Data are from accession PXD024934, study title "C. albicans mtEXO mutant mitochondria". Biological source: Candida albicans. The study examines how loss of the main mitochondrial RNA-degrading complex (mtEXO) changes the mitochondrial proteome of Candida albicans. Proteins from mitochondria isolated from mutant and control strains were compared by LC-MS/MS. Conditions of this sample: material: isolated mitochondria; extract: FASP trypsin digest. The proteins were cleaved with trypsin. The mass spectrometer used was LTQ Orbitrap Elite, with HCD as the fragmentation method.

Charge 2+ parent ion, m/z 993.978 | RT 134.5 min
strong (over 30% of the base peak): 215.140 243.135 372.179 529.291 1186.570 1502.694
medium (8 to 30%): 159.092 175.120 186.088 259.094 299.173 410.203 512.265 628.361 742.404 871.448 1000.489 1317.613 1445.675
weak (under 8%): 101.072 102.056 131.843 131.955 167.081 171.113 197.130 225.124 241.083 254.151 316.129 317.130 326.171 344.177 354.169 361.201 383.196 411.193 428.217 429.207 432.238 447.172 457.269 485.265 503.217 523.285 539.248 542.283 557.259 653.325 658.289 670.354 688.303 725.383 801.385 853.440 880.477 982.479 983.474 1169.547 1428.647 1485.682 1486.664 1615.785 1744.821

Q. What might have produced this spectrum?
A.
1. LEEIGQMWEENVPAWR, 99%

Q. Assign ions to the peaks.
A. 175.120 = y1; 361.201 = y2; 432.238 = y3; 529.291 = y4; 628.361 = y5; 742.404 = y6; 871.448 = y7; 1000.489 = y8; 1186.570 = y9; 1317.613 = y10; 1445.675 = y11; 1502.694 = y12; 1615.785 = y13; 1744.821 = y14; 243.135 = b2; 372.179 = b3; 485.265 = b4; 542.283 = b5; 801.385 = b7; 512.265 = y4-NH3; 725.383 = y6-NH3; 853.440 = y7-H2O; 982.479 = y8-H2O; 1169.547 = y9-NH3; 1428.647 = y11-NH3; 225.124 = b2-H2O; 354.169 = b3-H2O; 215.140 = a2; 457.269 = a4; 171.113 = internal IG; 186.088 = internal GQ; 197.130 = internal VP; 241.083 = internal EE-H2O; 259.094 = internal EE; 299.173 = internal IGQ; 316.129 = internal WE; 317.130 = internal GQM; 428.217 = internal EIGQ; 447.172 = internal MWE; 101.072 = imm. Q; 102.056 = imm. E; 159.092 = imm. W

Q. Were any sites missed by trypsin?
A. None.

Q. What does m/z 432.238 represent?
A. The peak at m/z 432.238 is the ion y3, which here means the last 3 residues (AWR), charge 1+.

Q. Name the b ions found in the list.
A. b2, b3, b4, b5 and b7.